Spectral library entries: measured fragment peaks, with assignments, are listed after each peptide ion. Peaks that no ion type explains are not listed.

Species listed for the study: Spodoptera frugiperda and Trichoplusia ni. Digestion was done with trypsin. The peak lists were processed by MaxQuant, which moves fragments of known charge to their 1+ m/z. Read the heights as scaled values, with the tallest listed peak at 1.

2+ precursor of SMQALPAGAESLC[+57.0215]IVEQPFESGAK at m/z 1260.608
120.081 ... 0.028 "immonium F"
129.066 ... 0.061 "int AG"
129.102 ... 0.046 "y1-H2O"
130.086 ... 0.023 "y1-NH3"
141.102 ... 0.041 "int PA-CO"
147.113 ... 0.052 "y1"
157.133 ... 0.028 "int AL-CO"
169.097 ... 0.061 "int PA"
172.108 ... 0.062 "int QA-CO"
185.128 ... 0.040 "int AL"
191.085 ... 0.138 "a2"
200.103 ... 0.309 "int QA"
217.132 ... 0.064 "int PF-CO"
219.080 ... 0.186 "b2"
226.119 ... 0.111 "int QP"
245.129 ... 0.035 "int PF"
260.107 ... 0.122 "int MQ"
274.123 ... 0.036 "int LC[+57.0215]"
275.171 ... 0.090 "y3"
297.156 ... 0.124 "int PAGA"
313.187 ... 0.140 "int QAL"
329.126 ... 0.081 "b3-H2O"
331.144 ... 0.063 "int MQA"
347.138 ... 0.771 "b3"
362.203 ... 0.297 "y4"
374.170 ... 0.065 "int PFE"
390.181 ... 0.090 "a4"
400.166 ... 0.188 "b4-H2O"
401.149 ... 0.072 "b4-NH3"
418.176 ... 1.000 "b4"
426.199 ... 0.278 "int PAGAE"
473.237 ... 0.051 "y5-H2O"
491.247 ... 0.105 "y5"
502.235 ... 0.024 "int C[+57.0215]IVE"
503.266 ... 0.106 "a5"
531.260 ... 0.147 "b5"
589.262 ... 0.053 "int PFESGA"
638.313 ... 0.050 "y6"
717.352 ... 0.068 "y7-H2O"
735.367 ... 0.950 "y7"
845.414 ... 0.073 "y8-H2O"
846.399 ... 0.274 "y8-NH3"
863.424 ... 0.097 "y8"
974.456 ... 0.072 "y9-H2O"
992.468 ... 0.284 "y9"
1091.537 ... 0.284 "y10"
1204.618 ... 0.127 "y11"
1347.637 ... 0.031 "y12-NH3"
1364.652 ... 0.233 "y12"
1477.731 ... 0.075 "y13"
1564.768 ... 0.132 "y14"
1693.823 ... 0.034 "y15"
1764.858 ... 0.024 "y16"
1821.876 ... 0.066 "y17"
1892.893 ... 0.029 "y18"
1972.940 ... 0.032 "y19-NH3"
1989.956 ... 0.083 "y19"
1990.956 ... 0.136 "y19 isotope"
Certainty: 99%

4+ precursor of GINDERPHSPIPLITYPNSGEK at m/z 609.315
110.072 ... 0.045 "immonium H"
129.102 ... 0.189 "y1-H2O"
130.086 ... 0.101 "y1-NH3"
136.076 ... 0.589 "immonium Y"
143.118 ... 0.156 "a2"
147.113 ... 0.150 "y1"
167.081 ... 0.017 "int SP-H2O"
171.113 ... 0.043 "b2"
183.149 ... 0.220 "int PI-CO"
185.092 ... 0.016 "int SP"
187.144 ... 0.129 "int IT-CO"
197.128 ... 0.033 "int IT-H2O"
202.083 ... 0.020 "int NS"
211.144 ... 0.164 "int PI"
212.103 ... 0.081 "int PN"
215.139 ... 0.050 "int IT"
237.123 ... 0.126 "int TY-CO"
258.144 ... 0.019 "y2-H2O"
265.118 ... 0.018 "int TY"
285.153 ... 0.017 "b3"
298.174 ... 0.018 "int SPI"
299.136 ... 0.037 "int PNS"
324.228 ... 0.026 "int IPL"
333.176 ... 0.042 "y3"
356.157 ... 0.017 "int PNSG"
395.228 ... 0.016 "int SPIP"
420.209 ... 0.113 "y4"
485.197 ... 0.058 "int PNSGE"
517.222 ... 0.024 "y5-NH3"
534.252 ... 0.060 "y5"
613.294 ... 0.032 "y6-H2O"
614.277 ... 0.036 "y6-NH3"
631.304 ... 0.770 "y6"
657.356 ... 0.030 "y12-H2O++"
685.324 ... 0.036 "b6"
794.366 ... 0.123 "y7"
891.440 ... 0.015 "a8"
895.416 ... 0.139 "y8"
919.436 ... 0.080 "b8"
978.472 ... 0.030 "a9"
988.458 ... 0.081 "b9-H2O"
1006.469 ... 0.244 "b9"
1008.489 ... 0.021 "y9"
1085.509 ... 0.048 "b10-H2O"
1103.522 ... 0.160 "b10"
1188.611 ... 0.281 "a11"
1198.590 ... 0.130 "b11-H2O"
1216.605 ... 1.000 "b11"
1313.667 ... 0.199 "b12"
1398.746 ... 0.089 "a13"
1408.734 ... 0.041 "b13-H2O"
1426.742 ... 0.235 "b13"
1622.862 ... 0.044 "b15-H2O"
Certainty: 99%